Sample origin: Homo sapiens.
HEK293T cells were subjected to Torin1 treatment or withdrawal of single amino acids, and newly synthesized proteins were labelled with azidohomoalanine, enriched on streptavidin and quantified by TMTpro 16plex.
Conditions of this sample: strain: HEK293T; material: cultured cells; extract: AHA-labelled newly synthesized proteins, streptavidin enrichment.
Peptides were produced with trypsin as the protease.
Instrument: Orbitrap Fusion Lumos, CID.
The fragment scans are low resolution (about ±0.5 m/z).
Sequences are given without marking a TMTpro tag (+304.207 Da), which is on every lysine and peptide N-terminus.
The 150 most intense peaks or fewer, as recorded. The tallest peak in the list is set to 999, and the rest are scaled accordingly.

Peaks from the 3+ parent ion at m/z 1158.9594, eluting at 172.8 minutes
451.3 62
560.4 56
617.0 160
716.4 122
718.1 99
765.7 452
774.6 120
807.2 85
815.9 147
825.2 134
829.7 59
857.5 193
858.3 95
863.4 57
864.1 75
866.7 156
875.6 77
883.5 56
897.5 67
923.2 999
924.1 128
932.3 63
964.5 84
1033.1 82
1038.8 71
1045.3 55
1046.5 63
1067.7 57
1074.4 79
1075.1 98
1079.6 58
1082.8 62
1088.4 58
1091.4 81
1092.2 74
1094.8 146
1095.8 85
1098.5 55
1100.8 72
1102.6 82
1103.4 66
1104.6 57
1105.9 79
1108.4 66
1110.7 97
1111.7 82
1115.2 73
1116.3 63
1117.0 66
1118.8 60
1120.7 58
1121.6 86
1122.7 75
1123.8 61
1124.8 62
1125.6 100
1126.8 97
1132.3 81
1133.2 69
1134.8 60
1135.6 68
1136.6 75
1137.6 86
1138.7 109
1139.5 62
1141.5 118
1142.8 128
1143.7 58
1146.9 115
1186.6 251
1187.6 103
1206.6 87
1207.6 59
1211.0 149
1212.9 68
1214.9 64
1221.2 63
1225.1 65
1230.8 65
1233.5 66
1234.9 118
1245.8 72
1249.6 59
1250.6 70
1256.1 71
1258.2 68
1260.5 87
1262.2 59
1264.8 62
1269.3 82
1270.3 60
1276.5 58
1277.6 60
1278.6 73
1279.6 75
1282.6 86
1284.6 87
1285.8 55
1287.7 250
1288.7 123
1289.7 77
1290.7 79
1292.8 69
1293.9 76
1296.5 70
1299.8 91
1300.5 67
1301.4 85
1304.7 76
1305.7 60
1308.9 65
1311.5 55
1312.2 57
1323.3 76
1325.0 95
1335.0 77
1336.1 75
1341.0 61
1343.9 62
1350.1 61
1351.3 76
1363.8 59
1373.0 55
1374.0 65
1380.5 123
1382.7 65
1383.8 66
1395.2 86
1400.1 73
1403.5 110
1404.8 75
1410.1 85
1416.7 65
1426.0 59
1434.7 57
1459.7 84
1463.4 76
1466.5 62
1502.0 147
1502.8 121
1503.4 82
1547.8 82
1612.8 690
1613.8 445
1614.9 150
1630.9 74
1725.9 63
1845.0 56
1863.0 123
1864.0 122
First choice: MIQVVDEIDSITTLPDLTPLFISIDPER, 0.90
Mods: only the fixed ones | Theoretical neutral mass: 3473.8540 Da | Mass error: +0.7 ppm | Cleavages seen: 9 of 27 | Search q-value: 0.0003 | From protein: Protein SCO1 homolog, mitochondrial (SCO1, O75880) | Protein positions: 180-207 | Taxon: Homo sapiens | Stretches of unproven order: M1-V5, D6-I8, D9-S10, P15-L17, P19-I22, S23-R28
Explained peaks: 716.4 -> y6+, 1186.6 -> y10+, 1287.7 -> y11+, 1612.8 -> y14+, 807.2 -> y14++, 1725.9 -> y15+, 964.5 -> y17++, 875.6 -> b5+, 617.0 -> b8++, 1434.7 -> b10+, 1547.8 -> b11+, 774.6 -> b11++, 1863.0 -> b14+, 1094.8 -> b17++, 1380.5 -> b22++, 857.5 -> b5-H2O+, 1102.6 -> b7-NH3+, 1416.7 -> b10-H2O+, 1630.9 -> b12-H2O+, 1845.0 -> b14-H2O+, 923.2 -> b14-H2O++, 858.3 -> b5-H2O+ 13C, 1103.4 -> b7-NH3+ 13C, 1187.6 -> y10+ 13C, 1288.7 -> y11+ 13C, 1613.8 -> y14+ 13C, 1864.0 -> b14+ 13C